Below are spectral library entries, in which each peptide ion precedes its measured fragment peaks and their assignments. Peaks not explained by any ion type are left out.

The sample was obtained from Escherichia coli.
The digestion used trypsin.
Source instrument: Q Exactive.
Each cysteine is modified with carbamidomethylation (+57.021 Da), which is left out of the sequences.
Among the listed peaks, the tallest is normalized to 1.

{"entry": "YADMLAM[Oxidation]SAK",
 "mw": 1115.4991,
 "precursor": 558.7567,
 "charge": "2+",
 "peak_mz": [84.081, 86.097, 104.053, 129.102, 136.076, 147.113, 207.113, 219.080, 235.107, 247.074, 305.183, 350.134, 431.196, 452.218, 459.255, 523.252, 572.339, 636.335, 767.374, 818.406, 882.408, 889.439, 953.434],
 "RelativeIntensity": [0.031, 0.074, 0.039, 0.039, 1.000, 0.031, 0.425, 0.036, 0.139, 0.015, 0.015, 0.133, 0.013, 0.044, 0.062, 0.065, 0.036, 0.055, 0.043, 0.096, 0.102, 0.031, 0.033],
 "assignment": ["immonium K-NH3", "immonium L/I", "immonium M", "y_1-H2O", "immonium Y", "y_1", "a_2", "internal-AM[Oxidation]", "b_2", "internal-DM", "y_3", "b_3", "internal-ADML", "y_4", "y_5-CH4SO", "y_5", "y_6-CH4SO", "y_6", "y_7", "y_8-CH4SO", "y_8", "y_9-CH4SO", "y_9"]}
Match probability: 99%

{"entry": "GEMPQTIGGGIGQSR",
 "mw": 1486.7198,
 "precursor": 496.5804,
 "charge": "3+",
 "peak_mz": [104.053, 115.050, 158.092, 159.076, 169.061, 172.071, 175.119, 186.088, 187.071, 187.144, 197.127, 198.123, 212.101, 215.139, 226.118, 230.114, 245.124, 262.150, 309.155, 318.112, 327.166, 390.208, 430.205, 447.230, 560.312, 617.333, 644.266, 674.354, 714.350, 731.378, 844.461, 945.503],
 "RelativeIntensity": [0.533, 0.082, 0.070, 0.383, 0.021, 0.023, 0.246, 0.068, 0.573, 0.153, 0.064, 0.072, 0.063, 0.032, 0.500, 0.087, 0.082, 0.092, 0.286, 0.043, 0.223, 0.073, 0.081, 1.000, 0.095, 0.110, 0.089, 0.178, 0.031, 0.903, 0.109, 0.201],
 "assignment": ["immonium M", "internal-GG", "y_1-NH3", "a_2", "b_2-H2O", "internal-GGG", "y_1", "internal-GQ", "b_2", "internal-TI-CO", "internal-TI-H2O", "internal-PQ-CO", "internal-QT-H2O", "internal-TI", "internal-PQ", "internal-QT", "y_2-NH3", "y_2", "internal-PQT-H2O", "b_3", "internal-PQT", "y_3", "y_4-NH3", "y_4", "y_5", "y_6", "b_6", "y_7", "y_8-NH3", "y_8", "y_9", "y_10"]}
Match probability: 99%

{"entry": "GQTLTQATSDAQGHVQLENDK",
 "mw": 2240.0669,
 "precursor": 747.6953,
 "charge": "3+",
 "peak_mz": [169.060, 186.087, 187.144, 197.127, 200.103, 212.102, 215.140, 230.114, 244.130, 262.140, 269.124, 270.107, 283.139, 287.135, 301.151, 376.183, 382.210, 505.226, 618.310, 729.340, 845.435, 982.489, 1039.519, 1150.552, 1151.557, 1238.615, 1353.624, 1440.664, 1541.718],
 "RelativeIntensity": [0.515, 1.000, 0.372, 0.065, 0.065, 0.123, 0.273, 0.461, 0.040, 0.168, 0.769, 0.151, 0.038, 0.805, 0.159, 0.331, 0.139, 0.220, 0.189, 0.064, 0.230, 0.072, 0.263, 0.045, 0.057, 0.083, 0.080, 0.072, 0.068],
 "assignment": ["b_2-NH3", "b_2", "internal-TL-CO", "internal-TL-H2O", "internal-QA", "internal-QT-H2O", "internal-TL", "internal-QT", "y_2-H2O", "y_2", "b_3-H2O", "b_3-NH3", "internal-TQA-H2O", "b_3", "internal-TQA", "y_3", "b_4-H2O", "y_4", "y_5", "y_6-NH3", "y_7", "y_8", "y_9", "y_10-NH3", "y_10-NH3 M+1", "y_11", "y_12", "y_13", "y_14"]}
Match probability: 99%